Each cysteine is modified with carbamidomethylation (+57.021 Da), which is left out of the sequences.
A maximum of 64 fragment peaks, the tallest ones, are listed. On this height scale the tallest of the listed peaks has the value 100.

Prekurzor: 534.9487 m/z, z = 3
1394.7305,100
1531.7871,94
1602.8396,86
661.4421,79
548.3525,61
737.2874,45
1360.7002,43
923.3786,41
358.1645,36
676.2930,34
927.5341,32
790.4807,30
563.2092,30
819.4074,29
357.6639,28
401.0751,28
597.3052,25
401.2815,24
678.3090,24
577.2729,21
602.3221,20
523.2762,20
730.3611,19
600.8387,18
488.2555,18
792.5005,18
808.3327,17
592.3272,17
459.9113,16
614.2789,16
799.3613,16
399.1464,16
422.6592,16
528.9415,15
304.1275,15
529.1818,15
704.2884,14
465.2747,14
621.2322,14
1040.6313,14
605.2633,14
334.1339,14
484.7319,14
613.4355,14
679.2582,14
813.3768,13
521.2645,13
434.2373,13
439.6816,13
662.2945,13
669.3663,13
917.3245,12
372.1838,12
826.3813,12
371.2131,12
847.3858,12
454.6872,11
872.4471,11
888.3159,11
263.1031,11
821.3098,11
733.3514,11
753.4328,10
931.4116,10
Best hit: AHGHCLHEIFLLR
Confidence: 0.99
Not ruled out: n/a
Mods: only the fixed ones; Molecular formula: C72H111N23O17S; Monoisotopic mass: 1601.8249 Da; Explained intensity: 37%; Backbone bonds with an ion: 10 of 12; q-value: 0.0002; Taxon: Homo sapiens; Observed mass: 1601.824 Da
Explained peaks: y11+ 1394.7305; y12+ 1531.7871; y5+ 661.4421; y4+ 548.3525; b6+ 676.2930; y7+ 927.5341; y6+ 790.4807; b5+ 563.2092; y3+ 401.2815; y9++ 600.8387; y9-NH3++ 592.3272; precursor-H2O+++ 528.9415; y8+ 1040.6313; y10++ 669.3663

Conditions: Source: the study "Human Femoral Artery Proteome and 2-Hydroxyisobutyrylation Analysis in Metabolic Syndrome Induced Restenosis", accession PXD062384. Material from Homo sapiens was analysed. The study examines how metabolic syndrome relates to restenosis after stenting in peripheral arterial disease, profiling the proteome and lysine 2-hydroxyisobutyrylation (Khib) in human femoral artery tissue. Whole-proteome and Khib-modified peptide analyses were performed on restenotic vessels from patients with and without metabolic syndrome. The sample was digested using trypsin. Spectra were acquired on timsTOF Pro. Fragment m/z values are singly charged equivalents where a charge could be assigned, and as recorded otherwise.